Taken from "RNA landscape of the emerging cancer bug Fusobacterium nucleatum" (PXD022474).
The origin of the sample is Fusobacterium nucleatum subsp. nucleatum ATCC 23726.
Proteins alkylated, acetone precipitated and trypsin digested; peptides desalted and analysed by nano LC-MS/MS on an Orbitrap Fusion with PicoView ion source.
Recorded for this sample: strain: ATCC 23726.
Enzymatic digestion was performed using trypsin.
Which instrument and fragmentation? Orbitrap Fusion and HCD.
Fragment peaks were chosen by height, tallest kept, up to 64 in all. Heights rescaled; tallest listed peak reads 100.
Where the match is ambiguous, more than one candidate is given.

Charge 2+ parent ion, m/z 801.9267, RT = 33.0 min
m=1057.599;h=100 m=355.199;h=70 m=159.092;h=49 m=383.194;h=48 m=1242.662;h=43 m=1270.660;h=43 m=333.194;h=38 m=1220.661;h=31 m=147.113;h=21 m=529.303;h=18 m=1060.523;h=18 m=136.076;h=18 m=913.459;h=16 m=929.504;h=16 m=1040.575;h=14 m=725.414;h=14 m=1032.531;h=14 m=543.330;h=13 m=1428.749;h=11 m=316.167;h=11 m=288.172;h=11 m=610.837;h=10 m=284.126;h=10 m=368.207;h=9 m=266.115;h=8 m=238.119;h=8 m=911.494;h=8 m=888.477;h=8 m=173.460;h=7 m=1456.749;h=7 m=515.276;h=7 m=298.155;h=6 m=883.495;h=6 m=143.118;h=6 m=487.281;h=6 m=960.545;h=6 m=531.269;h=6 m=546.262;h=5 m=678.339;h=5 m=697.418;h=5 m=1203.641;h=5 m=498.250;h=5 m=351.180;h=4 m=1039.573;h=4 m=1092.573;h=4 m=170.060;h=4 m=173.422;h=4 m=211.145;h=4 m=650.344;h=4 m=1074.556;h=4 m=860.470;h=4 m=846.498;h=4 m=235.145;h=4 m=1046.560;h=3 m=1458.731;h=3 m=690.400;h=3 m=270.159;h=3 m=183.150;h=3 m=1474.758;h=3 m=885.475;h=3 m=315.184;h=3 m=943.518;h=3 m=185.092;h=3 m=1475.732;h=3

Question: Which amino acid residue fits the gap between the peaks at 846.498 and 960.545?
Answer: Between the peaks lies a gap of 114.047, matching asparagine (N), for which the residue mass is 114.043.

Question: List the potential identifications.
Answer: (pyro)-QTAVYPNRFPLWK, probability 0.99

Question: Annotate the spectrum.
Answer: immonium Y at 136.076, y1 at 147.113, immonium W at 159.092, PL-CO internal at 183.150, a2 at 185.092, PL internal at 211.145, b3-H2O at 266.115, b3 at 284.126, y2-H2O at 315.184, y2-NH3 at 316.167, y2 at 333.194, a4 at 355.199, PNR internal at 368.207, b4 at 383.194, PNRF internal at 515.276, y8^2+ at 529.303, YPNR internal at 531.269, y4 at 543.330, b5 at 546.262, y9^2+ at 610.837, y5 at 690.400, PNRFPL internal at 725.414, y6 at 846.498, b8 at 913.459, y7-NH3 at 943.518, y7 at 960.545, a9 at 1032.531, y8-NH3 at 1040.575, y8 at 1057.599, b9 at 1060.523, y9-NH3 at 1203.641, y9 at 1220.661, a11 at 1242.662, b11 at 1270.660, a12 at 1428.749, b12 at 1456.749

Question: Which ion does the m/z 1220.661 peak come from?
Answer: The signal at m/z 1220.661 is annotated y9: the last 9 residues (YPNRFPLWK), charge 1+.

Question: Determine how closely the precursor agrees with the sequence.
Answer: Error in ppm: +2.1 (calculated m/z 801.9250).

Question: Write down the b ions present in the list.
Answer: b3, b4, b5, b8, b9, b11 and b12.

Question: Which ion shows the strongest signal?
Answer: m/z: 1057.599 | Ion: y8 | Description: the last 8 residues (PNRFPLWK), charge 1+